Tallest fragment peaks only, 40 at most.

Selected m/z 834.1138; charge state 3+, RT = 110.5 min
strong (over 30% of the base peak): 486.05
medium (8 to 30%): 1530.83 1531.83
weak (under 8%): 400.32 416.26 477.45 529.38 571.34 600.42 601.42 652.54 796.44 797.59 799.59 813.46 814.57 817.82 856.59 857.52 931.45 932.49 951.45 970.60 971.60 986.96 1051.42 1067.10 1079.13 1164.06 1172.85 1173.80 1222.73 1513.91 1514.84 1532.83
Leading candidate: [+229.1629]-DALAPPQANGGPPDPGFLRPQR - strong, 90%
Modifications: a TMT 6/10/11-plex tag on the N-terminus; Molecular formula: C108[13C]4H175N32[15N]O32; Share of listed intensity explained: 69%; Cleavages seen: 6 of 21; Protein: Myotubularin-related protein 5 (SBF1, O95248); Position in protein: 1303-1324
Annotation: 400.32: y3 +PQR | 970.60: y8 | 486.05: y8++ | 951.45: y18++ | 416.26: b2 +[+229.1629]-DA | 529.38: b3 +L | 600.42: b4 +A | 1530.83: b14 | 814.57: b15++ +P | 856.59: y7-NH3 | 601.42: b4 isotope | 857.52: y7-NH3 isotope | 971.60: y8 isotope

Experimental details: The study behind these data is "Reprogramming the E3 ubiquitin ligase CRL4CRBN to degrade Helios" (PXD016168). The sample derives from Homo sapiens. Cleavage enzyme: trypsin. Acquisition details: instrument Orbitrap Fusion Lumos, fragmentation CID. Fragment tolerance: 0.5 m/z.